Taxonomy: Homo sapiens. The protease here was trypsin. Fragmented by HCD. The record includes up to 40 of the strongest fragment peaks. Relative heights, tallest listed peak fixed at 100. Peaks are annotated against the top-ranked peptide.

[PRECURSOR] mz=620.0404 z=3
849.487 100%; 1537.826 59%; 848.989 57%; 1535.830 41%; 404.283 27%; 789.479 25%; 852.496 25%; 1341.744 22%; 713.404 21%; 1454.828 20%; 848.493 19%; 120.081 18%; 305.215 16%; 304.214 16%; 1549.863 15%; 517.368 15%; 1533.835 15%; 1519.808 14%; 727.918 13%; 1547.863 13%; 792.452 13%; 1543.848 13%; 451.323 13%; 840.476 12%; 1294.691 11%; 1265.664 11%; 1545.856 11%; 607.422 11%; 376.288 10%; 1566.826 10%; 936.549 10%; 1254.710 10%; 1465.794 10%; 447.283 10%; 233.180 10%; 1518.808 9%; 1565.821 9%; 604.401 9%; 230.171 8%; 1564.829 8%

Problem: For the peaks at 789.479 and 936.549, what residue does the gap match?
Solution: Between the peaks lies a gap of 147.070, matching phenylalanine (F), for which the residue mass is 147.068.

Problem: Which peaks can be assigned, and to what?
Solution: 120.081 (imm F); 304.214 (y2++); 305.215 (whole tag); 376.288 (a1+); 404.283 (b1+); 451.323 (y1+); 517.368 (b2+); 604.401 (b3+); 607.422 (y2+); 727.918 (y10++); 789.479 (b5+); 792.452 (y4-NH3+); 936.549 (b6+); 1254.710 (y8+); 1341.744 (y9+); 1454.828 (y10+)

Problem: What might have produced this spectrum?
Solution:
1. (+304.21)-VISGQFLSDRK(+304.21) (99%)

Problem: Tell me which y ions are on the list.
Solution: y1, y2, y8, y9 and y10.

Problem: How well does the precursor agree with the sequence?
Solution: The calculated m/z is 620.0396, so the error is +1.3 ppm.